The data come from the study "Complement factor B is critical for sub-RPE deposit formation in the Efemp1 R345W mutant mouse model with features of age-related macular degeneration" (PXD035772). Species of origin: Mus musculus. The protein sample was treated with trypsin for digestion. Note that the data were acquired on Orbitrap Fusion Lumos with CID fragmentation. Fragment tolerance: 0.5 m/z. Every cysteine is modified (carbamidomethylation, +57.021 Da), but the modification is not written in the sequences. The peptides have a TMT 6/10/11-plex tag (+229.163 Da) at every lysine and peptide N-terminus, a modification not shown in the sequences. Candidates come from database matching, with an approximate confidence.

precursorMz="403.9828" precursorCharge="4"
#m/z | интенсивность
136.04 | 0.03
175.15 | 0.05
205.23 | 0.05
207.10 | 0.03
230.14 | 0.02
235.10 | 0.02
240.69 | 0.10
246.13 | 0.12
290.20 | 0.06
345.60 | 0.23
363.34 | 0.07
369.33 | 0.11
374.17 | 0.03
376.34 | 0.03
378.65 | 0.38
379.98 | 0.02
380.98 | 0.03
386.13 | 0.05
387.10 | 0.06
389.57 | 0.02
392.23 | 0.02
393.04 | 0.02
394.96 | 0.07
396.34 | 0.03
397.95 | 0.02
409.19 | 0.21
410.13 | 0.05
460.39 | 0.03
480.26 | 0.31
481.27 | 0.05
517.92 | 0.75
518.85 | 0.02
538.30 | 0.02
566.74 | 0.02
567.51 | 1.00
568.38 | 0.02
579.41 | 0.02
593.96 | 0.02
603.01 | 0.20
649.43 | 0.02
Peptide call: SHRVPLDVAYAR
Confidence: 0.99
Not ruled out: -
Modifications: only the fixed ones | Elemental formula: C69[13C]4H118N21[15N]O19 | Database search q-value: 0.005 | From protein: Plectin (Plec, Q9QXS1) | Location: 3293-3304 | Protein's organism: Mus musculus | Residues the ladder does not order: S1-L6
Explained peaks: 136.04 immonium Y; 175.15 y1; 240.69 y4 2+; 246.13 y2; 345.60 b7 3+; 378.65 b8 3+; 392.23 y3-NH3; 409.19 y3; 410.13 y3 13C; 460.39 b6 2+; 480.26 y4; 481.27 y4 13C; 517.92 b7 2+; 567.51 b8 2+; 579.41 y5; 603.01 b9 2+